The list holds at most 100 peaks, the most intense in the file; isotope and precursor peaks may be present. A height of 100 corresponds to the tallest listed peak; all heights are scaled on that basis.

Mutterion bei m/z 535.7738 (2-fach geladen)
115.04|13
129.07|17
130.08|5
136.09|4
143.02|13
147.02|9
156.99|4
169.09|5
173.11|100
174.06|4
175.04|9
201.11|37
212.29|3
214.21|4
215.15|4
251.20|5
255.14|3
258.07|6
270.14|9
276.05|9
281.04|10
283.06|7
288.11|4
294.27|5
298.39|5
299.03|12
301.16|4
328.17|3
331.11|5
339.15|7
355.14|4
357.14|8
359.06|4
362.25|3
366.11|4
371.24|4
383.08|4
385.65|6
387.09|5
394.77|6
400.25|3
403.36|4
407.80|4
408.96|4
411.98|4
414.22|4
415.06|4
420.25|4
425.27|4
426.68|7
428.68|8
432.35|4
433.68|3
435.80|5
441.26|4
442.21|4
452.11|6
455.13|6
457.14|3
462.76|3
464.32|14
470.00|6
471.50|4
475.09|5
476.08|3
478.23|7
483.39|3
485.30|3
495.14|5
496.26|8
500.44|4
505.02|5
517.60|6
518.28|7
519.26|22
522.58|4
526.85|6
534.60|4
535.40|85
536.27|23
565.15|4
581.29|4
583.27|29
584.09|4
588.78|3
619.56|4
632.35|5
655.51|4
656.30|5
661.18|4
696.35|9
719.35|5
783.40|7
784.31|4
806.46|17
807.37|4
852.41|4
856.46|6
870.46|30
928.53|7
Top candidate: SLSSISTTM[Oxidation]K
Confidence in the match: 0.99
Modifications: oxidation on M9 | Calculated mass: 1069.5325 Da | Mass error: +0.5 ppm | Intensity explained: 35% | Cleavages seen: 6 of 9 | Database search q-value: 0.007
Interpreted peaks: 147.02 y1, 496.26 y4, 583.27 y5, 696.35 y6, 783.40 y7, 870.46 y8, 201.11 b2, 288.11 b3, 129.07 y1-H2O, 276.05 y2-H2O, 478.23 y4-H2O, 852.41 y8-H2O, 270.14 b3-H2O, 357.14 b4-H2O, 173.11 a2, 584.09 y5 isotope, 784.31 y7 isotope

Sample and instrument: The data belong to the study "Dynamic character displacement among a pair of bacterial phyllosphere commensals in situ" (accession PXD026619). Organisms in this study: Rhizobium sp. Leaf68 and Sphingomonas sp. Leaf257. The proteins were cleaved with trypsin. Fragmentation was carried out by HCD, with Orbitrap Fusion as the instrument. The fragment scans are low resolution (about ±0.5 m/z).